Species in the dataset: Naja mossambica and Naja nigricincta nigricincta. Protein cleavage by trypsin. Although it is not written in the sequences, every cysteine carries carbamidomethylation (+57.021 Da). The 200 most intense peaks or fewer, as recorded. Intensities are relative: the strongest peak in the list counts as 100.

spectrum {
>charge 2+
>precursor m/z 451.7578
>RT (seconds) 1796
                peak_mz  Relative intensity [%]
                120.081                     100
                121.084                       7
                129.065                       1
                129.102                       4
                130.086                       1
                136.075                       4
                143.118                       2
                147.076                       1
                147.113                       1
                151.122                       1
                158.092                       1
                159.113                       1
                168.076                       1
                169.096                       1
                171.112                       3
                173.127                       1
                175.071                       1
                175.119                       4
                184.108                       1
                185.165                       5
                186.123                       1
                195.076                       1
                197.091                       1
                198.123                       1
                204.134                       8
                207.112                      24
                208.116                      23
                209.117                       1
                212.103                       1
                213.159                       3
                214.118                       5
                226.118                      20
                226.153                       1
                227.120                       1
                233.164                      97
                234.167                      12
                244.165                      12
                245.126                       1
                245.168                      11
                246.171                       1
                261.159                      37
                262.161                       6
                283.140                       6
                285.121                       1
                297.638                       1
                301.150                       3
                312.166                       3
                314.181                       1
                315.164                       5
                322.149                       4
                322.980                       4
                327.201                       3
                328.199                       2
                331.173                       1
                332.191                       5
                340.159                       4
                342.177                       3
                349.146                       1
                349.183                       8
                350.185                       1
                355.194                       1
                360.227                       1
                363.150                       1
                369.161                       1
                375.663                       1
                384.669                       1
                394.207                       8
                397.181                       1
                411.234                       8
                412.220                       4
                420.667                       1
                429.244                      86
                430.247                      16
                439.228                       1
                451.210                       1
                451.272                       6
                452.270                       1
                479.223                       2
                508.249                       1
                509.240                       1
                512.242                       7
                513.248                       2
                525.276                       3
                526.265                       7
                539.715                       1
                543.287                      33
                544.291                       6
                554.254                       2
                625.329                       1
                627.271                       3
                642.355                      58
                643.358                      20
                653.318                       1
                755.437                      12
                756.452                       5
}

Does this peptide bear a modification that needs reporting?
The answer is no.

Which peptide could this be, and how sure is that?
* FLVNPQGK [firm, 99%]

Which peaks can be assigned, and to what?
* 120.081 = imm F
* 121.084 = imm F isotope
* 129.102 = y1-H2O
* 130.086 = y1-NH3
* 147.113 = y1
* 184.108 = internal NP-CO
* 185.165 = internal LV-CO
* 186.123 = y2-H2O
* 198.123 = internal PQ-CO
* 204.134 = y2
* 212.103 = internal NP
* 213.159 = internal LV
* 214.118 = internal VN
* 226.118 = internal PQ
* 227.120 = internal PQ isotope
* 233.164 = a2
* 234.167 = a2 isotope
* 261.159 = b2
* 262.161 = b2 isotope
* 283.140 = internal PQG
* 314.181 = y3-H2O
* 315.164 = y3-NH3
* 327.201 = internal LVN
* 332.191 = y3
* 340.159 = internal NPQ
* 360.227 = b3
* 397.181 = internal NPQG
* 411.234 = y4-H2O
* 412.220 = y4-NH3
* 429.244 = y4
* 430.247 = y4 isotope
* 439.228 = internal VNPQ
* 526.265 = y5-NH3
* 543.287 = y5
* 544.291 = y5 isotope
* 625.329 = y6-NH3
* 642.355 = y6
* 643.358 = y6 isotope
* 755.437 = y7